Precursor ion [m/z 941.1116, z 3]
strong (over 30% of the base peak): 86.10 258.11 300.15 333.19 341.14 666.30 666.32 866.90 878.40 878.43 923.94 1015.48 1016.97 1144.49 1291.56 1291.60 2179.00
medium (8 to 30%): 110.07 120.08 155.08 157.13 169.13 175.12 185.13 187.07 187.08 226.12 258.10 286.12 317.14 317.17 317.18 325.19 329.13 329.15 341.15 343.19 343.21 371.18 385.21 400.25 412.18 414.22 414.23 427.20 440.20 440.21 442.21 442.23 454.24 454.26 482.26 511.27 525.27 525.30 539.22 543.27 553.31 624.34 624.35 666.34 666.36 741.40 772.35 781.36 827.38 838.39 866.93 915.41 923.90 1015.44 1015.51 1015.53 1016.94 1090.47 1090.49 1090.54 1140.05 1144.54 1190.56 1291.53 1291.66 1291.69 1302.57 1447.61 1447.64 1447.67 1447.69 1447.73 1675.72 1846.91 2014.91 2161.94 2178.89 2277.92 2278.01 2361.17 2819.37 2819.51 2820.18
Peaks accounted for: 86.10 (immonium L/I); 110.07 (immonium H); 120.08 (immonium F); 157.13 (a2); 175.12 (y1); 185.13 (b2); 300.15 (b3); 333.19 (y3); 414.23 (a5); 442.23 (b5); 525.27 (b6-H2O); 543.27 (b6); 624.34 (b7-H2O); 666.32 (y6); 781.36 (y7); 838.39 (y15++); 866.90 (y16++); 878.40 (y8); 915.41 (y17-NH3++); 923.90 (y17++); 1015.48 (y9); 1016.94 (y18++); 1090.49 (y19++); 1144.49 (y10); 1190.56 (y21++); 1291.56 (y11); 1447.67 (y13); 2014.91 (y18-H2O); 2161.94 (y19-H2O)
Top candidate: LADAATVFWNGPMGVFEHPDFADGTR
How sure: 99%
Alternative assignments: none close
Formula: C128H181N33O38S; Precursor error: +5.8 ppm; Share of listed intensity explained: 41%; Taxon: Streptomyces globisporus

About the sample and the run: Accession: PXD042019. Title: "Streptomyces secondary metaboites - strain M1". Taxonomy: Streptomyces globisporus. The sample: strain: M1 (rhizosphere isolate); material: mycelium (intracellular proteins); time: 3 days; extract: tryptic/Lys-C peptides of TCA-precipitated protein. Digest: trypsin. For these measurements the instrument was TripleTOF 5600.